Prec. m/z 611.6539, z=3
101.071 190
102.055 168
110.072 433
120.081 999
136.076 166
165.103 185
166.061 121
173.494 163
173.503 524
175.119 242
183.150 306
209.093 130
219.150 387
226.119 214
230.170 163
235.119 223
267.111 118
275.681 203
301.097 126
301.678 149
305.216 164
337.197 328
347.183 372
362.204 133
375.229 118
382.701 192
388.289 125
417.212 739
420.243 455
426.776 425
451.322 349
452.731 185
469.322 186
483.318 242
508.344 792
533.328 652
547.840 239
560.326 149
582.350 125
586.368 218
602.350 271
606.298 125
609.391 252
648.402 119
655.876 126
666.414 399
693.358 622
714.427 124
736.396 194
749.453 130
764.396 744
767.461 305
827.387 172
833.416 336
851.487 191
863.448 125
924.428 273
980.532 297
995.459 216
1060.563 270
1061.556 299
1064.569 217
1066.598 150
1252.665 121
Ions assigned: 451.322 is y1; 508.344 is y2; 609.391 is y3; 666.414 is y4; 767.461 is y5; 420.243 is b1; 533.328 is b2; 693.358 is b3; 764.396 is b4; 924.428 is b5; 995.459 is b6; 648.402 is y4-H2O; 749.453 is y5-H2O; 375.229 is y5-H2O++; 305.216 is whole tag
Candidate: [+304.2071]-DIC[+57.0215]AC[+57.0215]AATGTGK[+304.2071]
Certainty: secure
Mods: a TMTpro tag on the N-terminus, carbamidomethylation on C3, carbamidomethylation on C5 and a TMTpro tag on K12
Formula: C63[13C]14H131N17[15N]4O25S2
Error: -1.0 ppm
Explained intensity: 32%
Cleavages seen: 11 of 11
Protein: Probable ATP-dependent RNA helicase DDX27 (Ddx27, Q921N6)
Protein's organism: Mus musculus
Measured neutral mass: 1831.940 Da
Residues whose order the peaks leave open: none

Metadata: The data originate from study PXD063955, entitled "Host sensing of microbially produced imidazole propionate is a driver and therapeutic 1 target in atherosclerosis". Sample species: Mus musculus. Proteins were subjected to digestion with trypsin. Run on Orbitrap Fusion, fragmented with HCD.